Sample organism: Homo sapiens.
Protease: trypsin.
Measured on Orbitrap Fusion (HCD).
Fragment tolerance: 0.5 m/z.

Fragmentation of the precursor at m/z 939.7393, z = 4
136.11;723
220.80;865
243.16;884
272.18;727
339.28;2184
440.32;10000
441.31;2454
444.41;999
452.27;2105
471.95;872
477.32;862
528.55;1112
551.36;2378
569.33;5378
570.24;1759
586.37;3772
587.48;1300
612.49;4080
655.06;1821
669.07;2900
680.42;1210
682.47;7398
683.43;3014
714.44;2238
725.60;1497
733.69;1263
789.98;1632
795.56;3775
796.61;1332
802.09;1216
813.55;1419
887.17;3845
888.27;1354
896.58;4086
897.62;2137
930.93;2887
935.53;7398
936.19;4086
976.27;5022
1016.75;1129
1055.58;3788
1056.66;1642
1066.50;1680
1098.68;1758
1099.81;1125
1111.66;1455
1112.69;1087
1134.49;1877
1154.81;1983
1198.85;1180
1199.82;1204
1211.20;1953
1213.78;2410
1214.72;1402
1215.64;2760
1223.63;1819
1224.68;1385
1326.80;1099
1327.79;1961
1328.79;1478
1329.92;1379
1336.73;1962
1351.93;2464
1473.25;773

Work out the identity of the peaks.
272.18: y2+, 440.32: y4+, 220.80: y4++, 569.33: y5+, 682.47: y6+, 795.56: y7+, 896.58: y8+, 1098.68: y10+, 1213.78: y11+, 1326.80: y12+, 471.95: b8++, 1055.58: b9+, 528.55: b9++, 1223.63: b11+, 612.49: b11++, 1336.73: b12+, 669.07: b12++, 725.60: b13++, 789.98: b14++, 1215.64: b20++, 887.17: b22+++, 551.36: y5-H2O+, 936.19: b16-H2O++, 935.53: precursor-H2O++++, 136.11: imm. Y, 441.31: y4+ M+1, 570.24: y5+ M+1, 683.43: y6+ M+1, 796.61: y7+ M+1, 897.62: y8+ M+1, 1056.66: b9+ M+1, 1099.81: y10+ M+1, 1214.72: y11+ M+1, 1224.68: b11+ M+1

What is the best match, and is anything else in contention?
IGDQEFDHLPALLEFYKIHYLDTTTLIEPAPR - 99%